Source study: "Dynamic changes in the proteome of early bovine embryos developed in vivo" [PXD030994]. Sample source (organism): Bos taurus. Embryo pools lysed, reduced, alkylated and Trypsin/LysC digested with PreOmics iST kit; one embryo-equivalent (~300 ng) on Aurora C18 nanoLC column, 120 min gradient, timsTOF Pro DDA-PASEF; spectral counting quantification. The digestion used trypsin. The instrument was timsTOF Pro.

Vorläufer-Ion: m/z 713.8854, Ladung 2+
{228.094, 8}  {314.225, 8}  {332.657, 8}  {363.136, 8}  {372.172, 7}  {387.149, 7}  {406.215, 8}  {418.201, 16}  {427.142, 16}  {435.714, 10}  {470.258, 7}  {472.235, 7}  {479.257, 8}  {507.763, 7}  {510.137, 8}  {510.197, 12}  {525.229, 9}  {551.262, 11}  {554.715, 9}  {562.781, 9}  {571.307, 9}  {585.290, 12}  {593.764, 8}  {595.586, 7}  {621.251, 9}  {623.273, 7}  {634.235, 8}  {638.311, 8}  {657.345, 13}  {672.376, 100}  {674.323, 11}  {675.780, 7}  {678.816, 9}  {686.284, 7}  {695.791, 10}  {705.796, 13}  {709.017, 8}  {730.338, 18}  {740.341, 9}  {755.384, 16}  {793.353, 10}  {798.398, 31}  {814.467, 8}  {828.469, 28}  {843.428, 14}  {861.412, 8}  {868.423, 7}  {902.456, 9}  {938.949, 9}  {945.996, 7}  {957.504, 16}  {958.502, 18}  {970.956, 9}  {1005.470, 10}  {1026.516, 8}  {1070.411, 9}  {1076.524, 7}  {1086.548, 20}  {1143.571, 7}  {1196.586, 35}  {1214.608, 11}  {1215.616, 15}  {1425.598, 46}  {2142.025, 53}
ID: IVQEEGVPTLWR (prob. 99%)
PTMs: none
Elemental formula: C65H103N17O19
Share of listed intensity explained: 35%
Protein match: Mitochondrial 2-oxoglutarate/malate carrier protein (SLC25A11, P22292)
Species: Bos taurus
Annotation: 387.15: internal QEE, 470.26: b4, 479.26: y8^2, 638.31: b6-H2O, 657.35: y11^2, 672.38: y5, 755.38: b7, 828.47: y7, 957.50: y8, 958.50: y8 13C, 1086.55: y9, 1196.59: y10-H2O, 1214.61: y10, 1215.62: y10 13C